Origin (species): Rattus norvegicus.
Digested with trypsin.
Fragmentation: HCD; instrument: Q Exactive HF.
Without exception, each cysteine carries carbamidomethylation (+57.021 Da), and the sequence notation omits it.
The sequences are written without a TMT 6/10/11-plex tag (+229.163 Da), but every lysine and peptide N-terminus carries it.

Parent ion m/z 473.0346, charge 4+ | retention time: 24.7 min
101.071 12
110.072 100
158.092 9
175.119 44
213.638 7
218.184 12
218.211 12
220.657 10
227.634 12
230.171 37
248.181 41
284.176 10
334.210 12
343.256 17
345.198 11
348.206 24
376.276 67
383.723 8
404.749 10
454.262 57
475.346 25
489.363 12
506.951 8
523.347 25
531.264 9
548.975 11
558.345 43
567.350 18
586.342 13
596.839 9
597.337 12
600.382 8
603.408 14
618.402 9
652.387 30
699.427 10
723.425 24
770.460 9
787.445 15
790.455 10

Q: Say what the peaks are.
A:
  376.276 y1
  475.346 y2
  603.408 y3
  454.262 b2
  227.634 b2++
  567.350 b3
  284.176 b3++
  404.749 b5++
  596.839 y8-NH3++
  101.071 immonium Q
  110.072 immonium H
  230.171 whole tag
  597.337 y8-NH3++ iso1

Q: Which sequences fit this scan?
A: SHLLQLNNHQVK - firm